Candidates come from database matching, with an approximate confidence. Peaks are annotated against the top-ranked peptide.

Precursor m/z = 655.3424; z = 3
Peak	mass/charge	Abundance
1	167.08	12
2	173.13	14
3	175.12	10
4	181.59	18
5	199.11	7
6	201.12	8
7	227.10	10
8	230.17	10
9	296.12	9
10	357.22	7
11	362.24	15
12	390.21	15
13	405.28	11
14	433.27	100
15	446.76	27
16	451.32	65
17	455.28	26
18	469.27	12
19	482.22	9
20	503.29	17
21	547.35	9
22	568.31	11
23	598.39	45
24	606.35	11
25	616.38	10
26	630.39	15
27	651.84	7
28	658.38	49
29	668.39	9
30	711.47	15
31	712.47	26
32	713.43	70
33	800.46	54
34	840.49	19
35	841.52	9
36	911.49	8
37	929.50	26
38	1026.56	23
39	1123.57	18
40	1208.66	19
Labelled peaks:
175.12: y1
390.21: y4
503.29: y5
616.38: y6
713.43: y7
357.22: y7²⁺
800.46: y8
929.50: y9
1026.56: y10
362.24: b1
433.27: b2
658.38: b4
911.49: y9-H2O
1208.66: y12-H3PO4
840.49: b6-H3PO4
405.28: a2
630.39: a4
173.13: int(LS-CO)
199.11: int(PE-CO)
201.12: int(LS)
227.10: int(PE)
Plausible peptides:
  [TMTpro]-GAPQLS[Phospho]PESPLLSGAR - 99%
Monoisotopic mass: 1963.0100 Da; Cleavages seen: 11 of 15; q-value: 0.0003; Protein match: Max-like protein X (Mlx, O08609); Protein positions: 40-55; Precursor neutral mass: 1963.005 Da

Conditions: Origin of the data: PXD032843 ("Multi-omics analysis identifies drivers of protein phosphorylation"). The origin of the sample is Mus musculus. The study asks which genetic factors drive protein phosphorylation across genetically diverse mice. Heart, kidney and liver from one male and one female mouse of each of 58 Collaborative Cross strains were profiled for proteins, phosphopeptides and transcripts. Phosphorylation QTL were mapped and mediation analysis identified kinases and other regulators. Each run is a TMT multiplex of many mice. The sample: strain: Collaborative Cross strains (mixed in multiplex); material: heart; treatment: fasted 6 hours; extract: Fe-NTA phosphopeptide enrichment; multiplexed samples: male and female mice of 58 Collaborative Cross strains plus pooled reference. Digestion protease: trypsin. The fragments were produced by HCD.